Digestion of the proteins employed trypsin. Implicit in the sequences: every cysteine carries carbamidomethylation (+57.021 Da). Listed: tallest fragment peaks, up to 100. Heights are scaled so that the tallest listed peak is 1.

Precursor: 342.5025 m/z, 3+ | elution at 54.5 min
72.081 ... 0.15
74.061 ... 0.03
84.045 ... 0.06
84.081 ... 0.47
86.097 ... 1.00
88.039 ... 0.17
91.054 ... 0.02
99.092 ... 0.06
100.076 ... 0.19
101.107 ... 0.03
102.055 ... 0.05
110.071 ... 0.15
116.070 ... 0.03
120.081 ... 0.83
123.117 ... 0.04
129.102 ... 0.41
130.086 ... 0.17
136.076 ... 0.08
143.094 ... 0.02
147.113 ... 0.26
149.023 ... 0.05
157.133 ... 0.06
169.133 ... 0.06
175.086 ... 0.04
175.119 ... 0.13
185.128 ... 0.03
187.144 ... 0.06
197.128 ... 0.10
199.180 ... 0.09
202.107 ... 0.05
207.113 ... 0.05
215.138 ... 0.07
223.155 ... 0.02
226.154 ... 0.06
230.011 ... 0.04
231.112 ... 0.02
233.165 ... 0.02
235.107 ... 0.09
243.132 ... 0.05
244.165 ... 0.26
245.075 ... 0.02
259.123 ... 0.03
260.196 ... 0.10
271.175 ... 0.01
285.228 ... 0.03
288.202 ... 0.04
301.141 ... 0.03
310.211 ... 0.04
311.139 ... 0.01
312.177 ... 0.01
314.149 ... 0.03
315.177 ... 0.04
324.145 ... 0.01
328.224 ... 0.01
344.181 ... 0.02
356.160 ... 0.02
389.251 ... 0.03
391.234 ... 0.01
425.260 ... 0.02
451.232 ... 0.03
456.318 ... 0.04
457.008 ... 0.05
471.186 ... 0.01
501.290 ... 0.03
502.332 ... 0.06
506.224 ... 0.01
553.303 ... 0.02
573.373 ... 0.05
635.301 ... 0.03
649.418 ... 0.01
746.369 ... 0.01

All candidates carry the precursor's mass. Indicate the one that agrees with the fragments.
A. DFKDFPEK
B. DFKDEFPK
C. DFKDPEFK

Selected: B, DFKDEFPK. b and y ions matched: 4 for A, 6 for B and 4 for C.

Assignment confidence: 99%
Peaks accounted for: 74.061 is y1²⁺ | 84.045 is imm. E-H2O | 84.081 is imm. K-NH3 | 88.039 is a1 | 101.107 is imm. K | 102.055 is imm. E | 120.081 is imm. F | 129.102 is y1-H2O | 130.086 is y1-NH3 | 147.113 is y1 | 226.154 is y2-H2O | 235.107 is a2 | 244.165 is y2 | 391.234 is y3 | 506.224 is b4 | 635.301 is y5 | 746.369 is y6-NH3